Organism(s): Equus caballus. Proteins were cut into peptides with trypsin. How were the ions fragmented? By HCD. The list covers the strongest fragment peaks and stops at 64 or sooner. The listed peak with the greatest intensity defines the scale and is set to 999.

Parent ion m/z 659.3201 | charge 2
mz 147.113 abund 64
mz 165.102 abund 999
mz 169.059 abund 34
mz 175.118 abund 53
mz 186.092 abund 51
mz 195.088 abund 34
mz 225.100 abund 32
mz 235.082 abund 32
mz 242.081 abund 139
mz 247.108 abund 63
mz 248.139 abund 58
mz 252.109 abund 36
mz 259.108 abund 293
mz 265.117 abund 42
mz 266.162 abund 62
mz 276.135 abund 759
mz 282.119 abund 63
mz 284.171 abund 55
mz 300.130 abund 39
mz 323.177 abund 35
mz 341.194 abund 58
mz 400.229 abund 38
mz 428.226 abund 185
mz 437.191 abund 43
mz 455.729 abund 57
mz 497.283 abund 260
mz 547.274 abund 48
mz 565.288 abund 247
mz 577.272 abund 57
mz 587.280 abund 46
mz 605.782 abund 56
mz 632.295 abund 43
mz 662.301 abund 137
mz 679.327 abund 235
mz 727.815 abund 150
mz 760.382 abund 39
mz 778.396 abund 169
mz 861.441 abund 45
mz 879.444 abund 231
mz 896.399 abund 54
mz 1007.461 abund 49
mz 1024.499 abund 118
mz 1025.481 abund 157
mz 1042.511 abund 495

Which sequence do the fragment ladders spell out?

Precursor: m/z 659.3201; charge: 2+; neutral mass: 1316.626 Da.

Stepping through the y ions from the C-terminus, beginning from water plus a proton (19.018):
y1 147.113: +128.095 = K
y2 284.171: +137.058 = H
y3 341.194: +57.023 = G
y4 428.226: +87.032 = S
y5 565.288: +137.062 = H
y6 679.327: +114.039 = N
y7 778.396: +99.069 = V
y8 879.444: +101.048 = T
y9 1042.511: +163.067 = Y
Remainder from the last y ion to MH+: 275.12 = a mass that would fit F + Q, or K + M(+15.99)

Reading, N- to C-terminus: [275.12]YTVNHSGHK (unresolved stretches are given as masses).

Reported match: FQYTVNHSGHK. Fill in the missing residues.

FQ accounts for the 275.12 gap (calc. 275.127).
Calculated mass 1316.626 Da; observed 1316.626 Da.

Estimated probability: 0.99
Peak labels: {"147.11": "y1+", "195.09": "internal GH", "225.10": "internal HS", "247.11": "internal YT-H2O", "248.14": "a2+", "252.11": "internal NH", "259.11": "b2-NH3+", "265.12": "internal YT", "266.16": "y2-H2O+", "276.14": "b2+", "282.12": "internal HSG", "284.17": "y2+", "341.19": "y3+", "428.23": "y4+", "547.27": "y5-H2O+", "565.29": "y5+", "662.30": "y6-NH3+", "679.33": "y6+", "760.38": "y7-H2O+", "778.40": "y7+", "861.44": "y8-H2O+", "879.44": "y8+", "1024.50": "y9-H2O+", "1025.48": "y9-NH3+", "1042.51": "y9+"}